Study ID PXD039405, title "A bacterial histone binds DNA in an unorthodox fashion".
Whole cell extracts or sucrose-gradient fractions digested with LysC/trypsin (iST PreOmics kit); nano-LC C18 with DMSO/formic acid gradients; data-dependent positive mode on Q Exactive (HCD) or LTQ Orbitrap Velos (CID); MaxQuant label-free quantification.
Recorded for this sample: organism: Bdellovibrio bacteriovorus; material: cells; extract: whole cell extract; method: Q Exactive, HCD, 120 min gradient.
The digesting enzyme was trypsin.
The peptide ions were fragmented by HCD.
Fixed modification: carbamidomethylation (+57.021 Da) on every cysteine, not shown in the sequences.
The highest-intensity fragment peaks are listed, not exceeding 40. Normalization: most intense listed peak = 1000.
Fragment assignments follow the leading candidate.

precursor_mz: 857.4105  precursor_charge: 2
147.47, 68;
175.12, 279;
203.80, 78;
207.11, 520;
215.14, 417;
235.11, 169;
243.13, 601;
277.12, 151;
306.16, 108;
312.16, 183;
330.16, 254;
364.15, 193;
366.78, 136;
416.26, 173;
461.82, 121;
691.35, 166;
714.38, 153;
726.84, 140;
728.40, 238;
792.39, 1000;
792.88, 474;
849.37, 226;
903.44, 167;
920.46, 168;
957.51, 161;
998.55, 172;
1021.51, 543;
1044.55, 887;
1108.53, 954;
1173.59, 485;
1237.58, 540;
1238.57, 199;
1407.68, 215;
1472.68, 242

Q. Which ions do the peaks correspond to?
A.
y1: 175.12
y4: 416.26
y6: 691.35
y7: 792.39
y8: 920.46
y9: 1021.51
y10: 1108.53
y11: 1237.58
b2: 243.13
b3: 330.16
y7-64: 728.40
y8-17: 903.44
y9-64: 957.51
y10-64: 1044.55
y11-64: 1173.59
y13-64: 1407.68
b3-18: 312.16
a2: 215.14
SF-28 internal: 207.11
SF internal: 235.11
FE internal: 277.12
ESF internal: 364.15

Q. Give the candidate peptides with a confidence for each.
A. LESFESTQTQM[Oxidation]AGLR (firm)

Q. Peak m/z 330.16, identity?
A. m/z 330.16 corresponds to b3, i.e. the first 3 residues (LES), charge 1+.

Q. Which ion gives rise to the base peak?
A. The peak at m/z 792.39 is y7: the last 7 residues (TQMAGLR), charge 1+.

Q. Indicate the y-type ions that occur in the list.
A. y1, y4, y6, y7, y8, y9, y10 and y11.